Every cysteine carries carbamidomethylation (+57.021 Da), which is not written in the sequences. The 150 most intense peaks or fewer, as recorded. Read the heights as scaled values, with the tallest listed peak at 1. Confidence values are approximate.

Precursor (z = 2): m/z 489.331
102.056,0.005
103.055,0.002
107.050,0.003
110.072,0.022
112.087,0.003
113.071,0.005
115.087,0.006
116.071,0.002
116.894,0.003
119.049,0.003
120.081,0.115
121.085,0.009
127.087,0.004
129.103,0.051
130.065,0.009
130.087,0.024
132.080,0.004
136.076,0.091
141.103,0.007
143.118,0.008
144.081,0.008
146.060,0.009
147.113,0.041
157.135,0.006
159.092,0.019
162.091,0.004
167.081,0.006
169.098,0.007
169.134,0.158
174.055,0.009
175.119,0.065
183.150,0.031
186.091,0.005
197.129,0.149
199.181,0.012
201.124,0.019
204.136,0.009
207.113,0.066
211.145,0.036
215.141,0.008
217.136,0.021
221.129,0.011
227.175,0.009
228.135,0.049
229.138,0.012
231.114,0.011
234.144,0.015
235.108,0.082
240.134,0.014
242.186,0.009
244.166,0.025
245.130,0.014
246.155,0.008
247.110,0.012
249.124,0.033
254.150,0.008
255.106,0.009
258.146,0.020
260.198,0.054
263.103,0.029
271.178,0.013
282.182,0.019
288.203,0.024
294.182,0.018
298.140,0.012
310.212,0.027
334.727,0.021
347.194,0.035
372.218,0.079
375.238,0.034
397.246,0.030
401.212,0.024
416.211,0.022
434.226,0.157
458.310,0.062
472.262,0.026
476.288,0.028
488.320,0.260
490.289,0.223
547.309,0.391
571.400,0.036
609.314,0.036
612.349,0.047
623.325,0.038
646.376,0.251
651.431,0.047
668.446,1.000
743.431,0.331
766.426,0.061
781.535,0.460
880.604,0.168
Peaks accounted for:
y1 +R: 175.12
y2 +L: 288.20
y4 +AV: 458.31
y5 +L: 571.40
y6 +P: 668.45
y6++: 334.73
y7 +L: 781.54
y8 +V: 880.60
b2 +PV: 197.13
b3 +L: 310.21
y2-NH3: 271.18
a2: 169.13
internal LP-CO: 183.15
internal LP: 211.15
internal PLA: 282.18
imm(R-NH3): 112.09
Peptide: PVLPLAVLR [99%]
PTMs: none | Elemental formula: C47H84N12O10 | Theoretical neutral mass: 976.6433 Da | Taxon: Toxoplasma gondii | Precursor neutral mass: 976.647 Da | Order not fixed by the main ion series: A6-V7

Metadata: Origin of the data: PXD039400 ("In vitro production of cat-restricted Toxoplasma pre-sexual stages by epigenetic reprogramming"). The study covers Homo sapiens and Toxoplasma gondii RH. The study tests whether the transcription factors AP2XII-1 and AP2XI-2 repress merozoite genes in Toxoplasma tachyzoites. Human fibroblasts were infected with an RH strain in which both factors carry auxin-inducible degrons. The cells were treated with indole-3-acetic acid for 24, 32 or 48 h or mock-treated, and whole-proteome changes were measured in three biological replicates per condition. Sample conditions: strain: RH AP2XII-1 mAID / AP2XI-2 mAID; material: infected human foreskin fibroblast cells; genotype: AP2XII-1 and AP2XI-2 conditional double knockdown (auxin-inducible degron); treatment: indole-3-acetic acid (AP2 depletion); time: 48 h; medium: DMEM with 10% fetal bovine serum. Digestion protease: trypsin. Tandem mass spectra were obtained on Q Exactive HF.